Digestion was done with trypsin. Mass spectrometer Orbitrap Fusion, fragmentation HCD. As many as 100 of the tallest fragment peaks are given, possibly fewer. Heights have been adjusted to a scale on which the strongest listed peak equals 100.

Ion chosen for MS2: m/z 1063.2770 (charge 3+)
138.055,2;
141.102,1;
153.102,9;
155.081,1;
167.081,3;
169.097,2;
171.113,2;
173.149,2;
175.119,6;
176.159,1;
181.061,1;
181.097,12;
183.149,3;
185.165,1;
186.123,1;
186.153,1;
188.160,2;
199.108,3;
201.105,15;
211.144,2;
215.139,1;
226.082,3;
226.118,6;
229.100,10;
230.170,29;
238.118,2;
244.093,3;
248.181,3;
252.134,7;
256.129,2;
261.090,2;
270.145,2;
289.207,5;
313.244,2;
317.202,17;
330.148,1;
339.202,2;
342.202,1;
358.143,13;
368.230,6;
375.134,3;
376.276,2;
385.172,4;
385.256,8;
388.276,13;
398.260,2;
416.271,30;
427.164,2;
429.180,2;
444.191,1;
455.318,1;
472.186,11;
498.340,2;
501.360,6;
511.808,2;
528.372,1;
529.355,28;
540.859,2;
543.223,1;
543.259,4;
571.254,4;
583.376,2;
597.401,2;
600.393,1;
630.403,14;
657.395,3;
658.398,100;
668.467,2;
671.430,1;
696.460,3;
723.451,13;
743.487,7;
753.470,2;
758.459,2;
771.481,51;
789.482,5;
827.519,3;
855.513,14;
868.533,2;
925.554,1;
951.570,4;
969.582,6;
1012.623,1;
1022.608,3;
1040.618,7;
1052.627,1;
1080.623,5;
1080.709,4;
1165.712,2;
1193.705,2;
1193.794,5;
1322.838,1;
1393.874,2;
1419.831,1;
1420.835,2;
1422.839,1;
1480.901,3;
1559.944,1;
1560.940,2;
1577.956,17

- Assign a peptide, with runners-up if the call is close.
  (tmt)-SVIEIPTAPMENVPSAEIK(tmt)PQIPIR (prob. 99%)

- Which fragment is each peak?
  * 141.102 = internal AP-CO
* 169.097 = internal AP
* 171.113 = internal PT-CO
* 175.119 = y1
* 181.097 = internal PT-H2O
* 183.149 = internal IP-CO
* 199.108 = internal PT
* 201.105 = internal PM-CO
* 211.144 = internal IP
* 226.082 = internal EN-H2O
* 226.118 = internal PQ
* 229.100 = internal PM
* 230.170 = cleaved tag
* 238.118 = internal PSA-H2O
* 244.093 = internal EN
* 252.134 = internal PTA-H2O
* 256.129 = internal PSA
* 261.090 = internal ME
* 270.145 = internal PTA
* 289.207 = a1
* 317.202 = b1
* 339.202 = internal PQI
* 342.202 = internal VIE
* 358.143 = internal PME
* 368.230 = y3-NH3
* 375.134 = internal MEN
* 385.172 = internal PSAE
* 385.256 = y3
* 388.276 = a2
* 398.260 = b2-H2O
* 416.271 = b2
* 429.180 = internal APME
* 455.318 = internal K(tmt)P
* 472.186 = internal PMEN
* 498.340 = y4
* 501.360 = a3
* 529.355 = b3
* 540.859 = y7^2
* 571.254 = internal PMENV
* 583.376 = internal K(tmt)PQ
* 597.401 = y8^2
* 600.393 = internal EIK(tmt)
* 630.403 = a4
* 658.398 = b4
* 671.430 = internal AEIK(tmt)
* 696.460 = internal IK(tmt)PQ
* 723.451 = y6
* 743.487 = a5
* 753.470 = b5-H2O
* 771.481 = b5
* 789.482 = y12^2
* 855.513 = internal PSAEIK(tmt)
* 868.533 = b6
* 951.570 = b7-H2O
* 969.582 = b7
* 1012.623 = a8
* 1022.608 = b8-H2O
* 1040.618 = b8
* 1080.709 = y7
* 1193.794 = y8
* 1322.838 = y9
* 1393.874 = y10
* 1480.901 = y11
* 1559.944 = y12-H2O
* 1560.940 = y12-NH3
* 1577.956 = y12

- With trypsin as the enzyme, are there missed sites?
  No.

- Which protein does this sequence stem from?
  Ankyrin 2 (Ank2, F1M5N3), residues 3238 to 3262; it is shared, with other genes numbering 1.

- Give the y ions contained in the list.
  y1, y3, y4, y6, y7, y8, y9, y10, y11 and y12.

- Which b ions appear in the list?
  b1, b2, b3, b4, b5, b6, b7 and b8.